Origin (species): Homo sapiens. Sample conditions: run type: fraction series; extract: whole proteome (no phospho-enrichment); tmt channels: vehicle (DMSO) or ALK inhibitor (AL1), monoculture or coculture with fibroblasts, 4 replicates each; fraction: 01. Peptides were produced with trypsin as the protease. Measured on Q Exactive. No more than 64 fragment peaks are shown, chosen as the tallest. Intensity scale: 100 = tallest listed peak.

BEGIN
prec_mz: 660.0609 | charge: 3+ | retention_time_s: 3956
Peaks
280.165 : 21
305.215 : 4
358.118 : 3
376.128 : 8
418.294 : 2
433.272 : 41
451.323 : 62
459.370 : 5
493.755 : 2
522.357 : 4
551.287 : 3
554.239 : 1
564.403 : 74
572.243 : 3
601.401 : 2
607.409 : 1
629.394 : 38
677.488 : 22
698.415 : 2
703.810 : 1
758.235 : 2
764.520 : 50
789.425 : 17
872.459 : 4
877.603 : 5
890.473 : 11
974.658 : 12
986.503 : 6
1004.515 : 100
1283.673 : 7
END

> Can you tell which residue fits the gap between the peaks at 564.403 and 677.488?
A difference of 113.085 is observed; it matches leucine or isoleucine (L/I), residue mass 113.084.

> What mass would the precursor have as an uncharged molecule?
Using (m/z − 1.00728) × 3, the mass is 1977.161 Da.

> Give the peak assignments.
tag ion at 305.22; internal C[Carbamidomethyl]TN-H2O at 358.12; internal C[Carbamidomethyl]TN at 376.13; b1 at 433.27; y1 at 451.32; y2 at 564.40; a3 at 601.40; b3 at 629.39; y3 at 677.49; y4 at 764.52; b4 at 789.43; b5-H2O at 872.46; y5 at 877.60; b5 at 890.47; y6 at 974.66; b6-H2O at 986.50; b6 at 1004.52; b9-H2O at 1283.67

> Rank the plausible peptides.
[TMTpro]-QPVC[Carbamidomethyl]TNPLSILK[TMTpro]
Assignment confidence: secure, 99%

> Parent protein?
CTTNBP2 N-terminal-like protein (CTTNBP2NL, Q9P2B4), residues 73 to 84.

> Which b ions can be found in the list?
b1, b3, b4, b5 and b6.

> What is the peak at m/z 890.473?
Peak m/z 890.473 -> b5: the first 5 residues (QPVCT), charge 1+.